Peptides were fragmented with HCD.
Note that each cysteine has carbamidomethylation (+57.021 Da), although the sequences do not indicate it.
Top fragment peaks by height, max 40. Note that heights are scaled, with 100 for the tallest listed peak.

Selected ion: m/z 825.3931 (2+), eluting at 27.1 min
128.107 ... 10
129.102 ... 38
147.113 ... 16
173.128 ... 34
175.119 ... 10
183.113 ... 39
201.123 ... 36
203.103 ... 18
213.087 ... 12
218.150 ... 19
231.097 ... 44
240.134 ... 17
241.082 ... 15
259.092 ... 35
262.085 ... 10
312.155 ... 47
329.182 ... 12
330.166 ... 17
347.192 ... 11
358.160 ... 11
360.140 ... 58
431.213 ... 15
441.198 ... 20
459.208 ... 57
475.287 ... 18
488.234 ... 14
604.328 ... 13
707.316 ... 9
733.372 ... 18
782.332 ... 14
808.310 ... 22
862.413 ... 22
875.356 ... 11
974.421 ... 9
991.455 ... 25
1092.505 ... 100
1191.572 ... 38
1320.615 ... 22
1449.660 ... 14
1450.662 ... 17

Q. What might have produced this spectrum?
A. VTEEVTEEEEKEAK
Estimated probability: 99%

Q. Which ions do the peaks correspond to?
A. {"y1-H2O+": 129.102, "y1+": 147.113, "a2+": 173.128, "b2-H2O+": 183.113, "b2+": 201.123, "internal-TE-CO": 203.103, "internal-TE-H2O": 213.087, "y2+": 218.150, "internal-TE": 231.097, "internal-EE-H2O": 241.082, "internal-EE": 259.092, "b3-H2O+": 312.155, "y3-H2O+": 329.182, "b3+": 330.166, "y3+": 347.192, "internal-EEV": 358.160, "internal-TEE": 360.140, "a4+": 431.213, "b4-H2O+": 441.198, "b4+": 459.208, "y4+": 475.287, "y5+": 604.328, "y6+": 733.372, "y7+": 862.413, "y8-NH3+": 974.421, "y8+": 991.455, "y9+": 1092.505, "y10+": 1191.572, "y11+": 1320.615, "y12+": 1449.660, "y12+ isotope": 1450.662}

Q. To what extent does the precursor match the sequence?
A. Theory gives m/z 825.3912; the error is then +2.2 ppm.

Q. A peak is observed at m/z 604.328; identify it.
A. The peak at m/z 604.328 is the ion y5+, which here means the last 5 residues (EKEAK), charge 1+.

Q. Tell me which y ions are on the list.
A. y1, y2, y3, y4, y5, y6, y7, y8, y9, y10, y11 and y12.